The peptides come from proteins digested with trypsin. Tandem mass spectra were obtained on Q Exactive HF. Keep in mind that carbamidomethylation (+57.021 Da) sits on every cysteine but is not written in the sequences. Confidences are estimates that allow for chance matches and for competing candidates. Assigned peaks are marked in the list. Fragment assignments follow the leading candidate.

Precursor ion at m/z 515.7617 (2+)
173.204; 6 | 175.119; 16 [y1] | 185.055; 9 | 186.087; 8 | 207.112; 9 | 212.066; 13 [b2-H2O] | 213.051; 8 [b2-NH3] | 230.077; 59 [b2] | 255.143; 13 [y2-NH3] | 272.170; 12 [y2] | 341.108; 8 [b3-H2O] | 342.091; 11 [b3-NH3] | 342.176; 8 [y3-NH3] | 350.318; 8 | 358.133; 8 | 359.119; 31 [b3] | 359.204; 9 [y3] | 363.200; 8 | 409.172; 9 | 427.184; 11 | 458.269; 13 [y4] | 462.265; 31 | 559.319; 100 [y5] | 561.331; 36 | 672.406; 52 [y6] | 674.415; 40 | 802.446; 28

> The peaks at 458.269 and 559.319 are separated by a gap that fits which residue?
Taking the difference yields 101.050, in agreement with threonine (T), residue mass 101.048.

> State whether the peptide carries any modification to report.
None.

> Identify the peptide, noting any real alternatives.
DNEITVSPR
Assignment confidence: firm
Other contenders: nothing close